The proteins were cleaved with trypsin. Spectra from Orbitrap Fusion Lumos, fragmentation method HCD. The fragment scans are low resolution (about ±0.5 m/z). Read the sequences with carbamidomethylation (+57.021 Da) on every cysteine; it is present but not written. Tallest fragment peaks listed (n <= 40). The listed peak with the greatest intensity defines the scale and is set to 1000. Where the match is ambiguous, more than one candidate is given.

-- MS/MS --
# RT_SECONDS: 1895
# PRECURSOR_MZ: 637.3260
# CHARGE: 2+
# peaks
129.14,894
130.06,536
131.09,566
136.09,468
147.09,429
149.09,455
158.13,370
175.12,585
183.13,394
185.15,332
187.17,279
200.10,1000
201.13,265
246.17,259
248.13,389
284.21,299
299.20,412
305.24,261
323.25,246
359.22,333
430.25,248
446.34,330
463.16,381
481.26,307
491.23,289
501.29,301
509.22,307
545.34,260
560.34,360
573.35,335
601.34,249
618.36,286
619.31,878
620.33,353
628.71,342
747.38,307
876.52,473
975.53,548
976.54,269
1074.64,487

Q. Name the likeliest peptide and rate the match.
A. AQVVEEGSDALR (99%)

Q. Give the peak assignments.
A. [(200.10, "b2"), (175.12, "y1"), (975.53, "y9"), (1074.64, "y10"), (876.52, "y8"), (299.20, "b3"), (183.13, "b2-NH3"), (628.71, "precursor-H2O^2+"), (359.22, "y3"), (747.38, "y7"), (509.22, "b5-H2O"), (618.36, "y6"), (976.54, "y9 13C"), (601.34, "y6-NH3")]

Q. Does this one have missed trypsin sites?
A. No.

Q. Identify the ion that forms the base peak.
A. m/z 200.10: b2, the first 2 residues (AQ), charge 1+.

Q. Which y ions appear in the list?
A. y1, y3, y6, y7, y8, y9 and y10.

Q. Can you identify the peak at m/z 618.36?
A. The signal at m/z 618.36 is annotated y6: the last 6 residues (GSDALR), charge 1+.